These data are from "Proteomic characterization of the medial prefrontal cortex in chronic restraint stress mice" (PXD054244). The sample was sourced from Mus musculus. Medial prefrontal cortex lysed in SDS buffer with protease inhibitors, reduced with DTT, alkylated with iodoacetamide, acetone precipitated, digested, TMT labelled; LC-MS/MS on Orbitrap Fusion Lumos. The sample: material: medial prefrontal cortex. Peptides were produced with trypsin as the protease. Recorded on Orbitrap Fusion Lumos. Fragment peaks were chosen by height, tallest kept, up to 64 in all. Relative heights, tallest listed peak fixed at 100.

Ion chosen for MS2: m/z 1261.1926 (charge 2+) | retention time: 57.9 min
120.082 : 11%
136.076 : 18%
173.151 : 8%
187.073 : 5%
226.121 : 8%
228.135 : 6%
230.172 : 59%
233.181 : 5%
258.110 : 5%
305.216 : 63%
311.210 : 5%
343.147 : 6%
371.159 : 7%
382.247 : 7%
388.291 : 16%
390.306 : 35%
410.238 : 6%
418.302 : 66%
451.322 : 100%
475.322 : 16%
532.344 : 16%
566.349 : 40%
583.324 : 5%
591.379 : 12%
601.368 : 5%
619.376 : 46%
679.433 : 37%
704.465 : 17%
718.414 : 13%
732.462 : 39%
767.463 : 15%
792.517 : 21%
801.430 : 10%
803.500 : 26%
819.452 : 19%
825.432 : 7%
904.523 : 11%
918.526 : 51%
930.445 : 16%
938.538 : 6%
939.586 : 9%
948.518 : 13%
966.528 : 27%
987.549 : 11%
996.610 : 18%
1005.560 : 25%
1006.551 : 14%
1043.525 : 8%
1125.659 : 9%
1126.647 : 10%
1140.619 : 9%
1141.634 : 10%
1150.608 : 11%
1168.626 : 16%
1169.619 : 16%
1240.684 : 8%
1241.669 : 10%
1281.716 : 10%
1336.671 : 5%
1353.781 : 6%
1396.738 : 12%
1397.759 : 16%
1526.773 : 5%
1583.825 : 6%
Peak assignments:
m/z 451.322: y1
m/z 566.349: y2
m/z 679.433: y3
m/z 792.517: y4
m/z 939.586: y5
m/z 996.610: y6
m/z 1125.659: y7
m/z 1240.684: y8
m/z 1353.781: y9
m/z 418.302: b1
m/z 475.322: b2
m/z 532.344: b3
m/z 619.376: b4
m/z 732.462: b5
m/z 803.500: b6
m/z 918.526: b7
m/z 1005.560: b8
m/z 1168.626: b9
m/z 1281.716: b10
m/z 1396.738: b11
m/z 601.368: b4-H2O
m/z 987.549: b8-H2O
m/z 1150.608: b9-H2O
m/z 390.306: a1
m/z 591.379: a4
m/z 704.465: a5
m/z 187.073: AD internal
m/z 120.082: Imm-F
m/z 136.076: Imm-Y
m/z 305.216: intact tag
m/z 1169.619: b9+i
Putative IDs:
#1 (tmtpro)-LGGSLADSYLDEGFLLDK(tmtpro), 0.99
Chemical formula: C102[13C]14H183N21[15N]4O36 | Calculated monoisotopic mass: 2520.3609 Da | Precursor error: +3.9 ppm | Share of listed intensity explained: 68% | Bond coverage: 17 of 17 | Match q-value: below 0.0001 | Protein match: T-complex protein 1 subunit beta (Cct2, P80314) | Position in protein: 205-222 | Species: Mus musculus